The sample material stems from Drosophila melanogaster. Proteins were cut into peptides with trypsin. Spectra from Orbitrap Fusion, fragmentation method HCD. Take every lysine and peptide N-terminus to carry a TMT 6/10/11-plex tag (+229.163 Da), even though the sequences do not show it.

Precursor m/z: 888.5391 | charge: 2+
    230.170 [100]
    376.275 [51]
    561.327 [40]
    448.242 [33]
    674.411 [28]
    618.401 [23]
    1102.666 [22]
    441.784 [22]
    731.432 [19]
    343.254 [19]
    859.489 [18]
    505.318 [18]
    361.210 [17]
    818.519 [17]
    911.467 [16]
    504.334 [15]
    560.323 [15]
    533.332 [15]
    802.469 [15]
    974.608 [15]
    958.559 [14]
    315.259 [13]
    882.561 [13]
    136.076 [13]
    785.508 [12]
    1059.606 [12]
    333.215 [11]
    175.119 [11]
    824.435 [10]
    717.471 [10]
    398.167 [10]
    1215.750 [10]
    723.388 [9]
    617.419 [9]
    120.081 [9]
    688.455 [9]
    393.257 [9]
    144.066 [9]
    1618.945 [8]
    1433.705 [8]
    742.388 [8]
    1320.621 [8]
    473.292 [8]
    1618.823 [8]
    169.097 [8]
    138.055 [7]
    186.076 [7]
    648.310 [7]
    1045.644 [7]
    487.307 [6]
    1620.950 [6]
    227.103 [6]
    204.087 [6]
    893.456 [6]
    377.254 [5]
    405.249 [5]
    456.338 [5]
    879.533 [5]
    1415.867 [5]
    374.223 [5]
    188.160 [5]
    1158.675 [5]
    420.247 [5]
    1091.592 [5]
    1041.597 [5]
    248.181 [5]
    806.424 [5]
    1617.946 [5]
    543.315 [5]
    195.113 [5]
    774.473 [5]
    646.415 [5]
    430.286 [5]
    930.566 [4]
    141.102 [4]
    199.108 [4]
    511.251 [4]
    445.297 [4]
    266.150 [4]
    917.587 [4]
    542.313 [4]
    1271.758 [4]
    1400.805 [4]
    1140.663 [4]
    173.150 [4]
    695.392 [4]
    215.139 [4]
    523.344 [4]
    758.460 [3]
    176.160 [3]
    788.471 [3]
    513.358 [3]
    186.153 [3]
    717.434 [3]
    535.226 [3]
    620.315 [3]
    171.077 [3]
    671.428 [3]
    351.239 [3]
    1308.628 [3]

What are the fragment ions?
- y1 +K, 376.275
- y2 +E, 505.318
- y3 +L, 618.401
- y4 +V, 717.471
- y5 +T, 818.519
- y6 +V, 917.587
- y7 +G, 974.608
- y8 +A, 1045.644
- y9 +G, 1102.666
- y10 +L, 1215.750
- y12 +SL, 1415.867
- b1 +M, 361.210
- b2 +S, 448.242
- b3 +L, 561.327
- b4 +L, 674.411
- b5 +G, 731.432
- b6 +A, 802.469
- b7 +G, 859.489
- b8 +V, 958.559
- b9 +T, 1059.606
- b10 +V, 1158.675
- b11 +L, 1271.758
- b12 +E, 1400.805
- y2-H2O, 487.307
- b3-H2O, 543.315
- b9-H2O, 1041.597
- b10-H2O, 1140.663
- a1, 333.215
- a2, 420.247
- a3, 533.332
- a4, 646.415
- a6, 774.473
- a8, 930.566
- p-H2O(2+), 879.533
- tag ion, 230.170

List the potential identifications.
MSLLGAGVTVLEK (prob. 99%)

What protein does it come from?
ATP-dependent (S)-NAD(P)H-hydrate dehydratase (Naxd, Q9VVW8), residues 186 to 198.

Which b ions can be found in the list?
b1, b2, b3, b4, b5, b6, b7, b8, b9, b10, b11 and b12.